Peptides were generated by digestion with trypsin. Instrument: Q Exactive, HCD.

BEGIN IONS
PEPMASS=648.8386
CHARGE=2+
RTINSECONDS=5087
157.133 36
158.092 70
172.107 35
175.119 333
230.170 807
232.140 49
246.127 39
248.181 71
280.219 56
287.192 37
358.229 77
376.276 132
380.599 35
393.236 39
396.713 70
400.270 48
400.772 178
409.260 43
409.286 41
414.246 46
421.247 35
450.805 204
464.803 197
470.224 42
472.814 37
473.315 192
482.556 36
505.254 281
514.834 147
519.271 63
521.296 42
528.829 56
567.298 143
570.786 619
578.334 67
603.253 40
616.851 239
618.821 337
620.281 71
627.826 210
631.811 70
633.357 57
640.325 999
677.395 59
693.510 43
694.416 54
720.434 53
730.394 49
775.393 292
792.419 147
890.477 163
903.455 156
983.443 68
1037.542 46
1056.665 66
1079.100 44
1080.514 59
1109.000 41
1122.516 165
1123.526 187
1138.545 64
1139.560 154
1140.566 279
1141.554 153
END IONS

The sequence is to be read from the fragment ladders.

The precursor has m/z 648.8386 and charge 2+, which gives a neutral mass of 1295.663 Da.

y ladder, starting at 19.018 for water plus a proton, read from the C-terminus:
y1 175.119: +156.101 = R
y2 232.140: +57.021 = G
y4 505.254: +273.114 = possibly C(+57.02) + L/I, or S + W
y5 620.281: +115.027 = D
Remaining mass between the last y ion and MH+: 676.39 = a gap, left open

b ladder as read from the N-terminus, with a proton (1.007) as the base:
b1 287.192: +286.185 = G with the terminal +229.16
b2 358.229: +71.037 = A
b3 521.296: +163.067 = Y
b4 677.395: +156.099 = R
b5 792.419: +115.024 = D

Putting the steps together: [+229.1629]-GAYRD{273.114}GR. This is not a full sequence.

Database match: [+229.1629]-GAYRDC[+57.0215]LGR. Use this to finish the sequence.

273.114 Da is C[+57.0215]L, whose residues add up to 273.115.
The peptide's calculated mass is 1295.661 Da.

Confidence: 99%
Fragment matches: 158.092 (y1-NH3), 175.119 (y1), 230.170 (cleaved tag), 232.140 (y2), 287.192 (b1), 358.229 (b2), 396.713 (b5²⁺), 470.224 (y7²⁺), 505.254 (y4), 521.296 (b3), 603.253 (y5-NH3), 620.281 (y5), 640.325 (prec-NH3²⁺), 677.395 (b4), 775.393 (b5-NH3), 792.419 (b5)